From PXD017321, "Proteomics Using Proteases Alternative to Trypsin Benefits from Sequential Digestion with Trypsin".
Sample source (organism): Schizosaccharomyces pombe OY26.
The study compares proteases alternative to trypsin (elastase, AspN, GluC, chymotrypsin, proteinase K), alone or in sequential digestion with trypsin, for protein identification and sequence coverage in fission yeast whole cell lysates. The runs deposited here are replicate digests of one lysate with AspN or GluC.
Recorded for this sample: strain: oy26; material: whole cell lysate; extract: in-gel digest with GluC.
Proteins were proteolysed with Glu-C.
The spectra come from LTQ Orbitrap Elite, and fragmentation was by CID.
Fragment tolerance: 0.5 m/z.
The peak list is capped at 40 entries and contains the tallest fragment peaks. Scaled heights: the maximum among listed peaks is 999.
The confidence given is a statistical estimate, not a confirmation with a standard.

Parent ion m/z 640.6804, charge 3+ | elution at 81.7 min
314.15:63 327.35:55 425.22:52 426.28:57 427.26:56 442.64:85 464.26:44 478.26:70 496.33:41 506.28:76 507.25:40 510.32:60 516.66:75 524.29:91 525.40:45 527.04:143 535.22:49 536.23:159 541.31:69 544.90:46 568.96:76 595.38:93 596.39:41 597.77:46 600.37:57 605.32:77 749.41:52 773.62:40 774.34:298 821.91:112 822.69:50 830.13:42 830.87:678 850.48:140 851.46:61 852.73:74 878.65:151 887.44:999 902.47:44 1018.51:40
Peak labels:
| m/z | ion |
|---|---|
| 902.47 | y8 |
| 536.23 | y10++ |
| 600.37 | b5 |
| 850.48 | b7 |
| 1018.51 | b9 |
| 595.38 | b11++ |
| 887.44 | b16++ |
| 442.64 | y8-H2O++ |
| 527.04 | y10-H2O++ |
| 774.34 | y14++ or b14++ |
| 830.87 | y15++ or b15++ |
| 851.46 | b7 13C |
Matches: {"MKLNISYPANGTQKLIE": "confident"}
Modified residues: none
Formula: C85H142N22O26S